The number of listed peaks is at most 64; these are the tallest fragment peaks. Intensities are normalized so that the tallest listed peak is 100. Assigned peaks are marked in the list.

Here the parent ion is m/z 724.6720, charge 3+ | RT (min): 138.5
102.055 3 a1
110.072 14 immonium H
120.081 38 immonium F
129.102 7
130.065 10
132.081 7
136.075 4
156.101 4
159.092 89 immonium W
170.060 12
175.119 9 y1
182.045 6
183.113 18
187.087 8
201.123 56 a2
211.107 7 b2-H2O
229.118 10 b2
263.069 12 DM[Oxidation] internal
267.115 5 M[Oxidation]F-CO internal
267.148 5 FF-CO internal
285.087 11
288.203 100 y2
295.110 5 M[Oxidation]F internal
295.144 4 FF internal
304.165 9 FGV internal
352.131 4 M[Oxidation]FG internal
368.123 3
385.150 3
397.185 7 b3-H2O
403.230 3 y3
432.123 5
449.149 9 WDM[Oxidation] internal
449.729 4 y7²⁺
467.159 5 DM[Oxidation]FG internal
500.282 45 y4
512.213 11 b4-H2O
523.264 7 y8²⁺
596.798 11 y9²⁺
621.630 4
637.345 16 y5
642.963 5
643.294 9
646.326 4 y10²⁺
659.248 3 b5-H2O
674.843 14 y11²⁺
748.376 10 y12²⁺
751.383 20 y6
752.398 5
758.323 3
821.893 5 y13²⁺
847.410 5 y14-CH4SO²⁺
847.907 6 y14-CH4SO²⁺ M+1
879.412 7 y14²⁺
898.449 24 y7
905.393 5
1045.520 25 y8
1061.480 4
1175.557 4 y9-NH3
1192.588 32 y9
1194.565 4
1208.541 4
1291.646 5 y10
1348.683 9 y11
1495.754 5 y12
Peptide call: EVWDM[Oxidation]FGVFFFNHPDLR
Conf.: 99%
Alternative assignments: n/a
Mods: oxidation on M5
Precursor mass error: +0.3 ppm
Intensity explained: 82%
Backbone bonds with an ion: 15 of 16
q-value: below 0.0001
Protein's organism: Mus musculus
Residues the ladder does not order: E1-V2

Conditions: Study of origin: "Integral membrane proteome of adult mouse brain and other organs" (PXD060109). This one is from Mus musculus. The sample: genotype: wild type; material: kidney; extract: integral membrane fraction (carbonate-extracted); time: adult. The enzyme used for digestion was trypsin.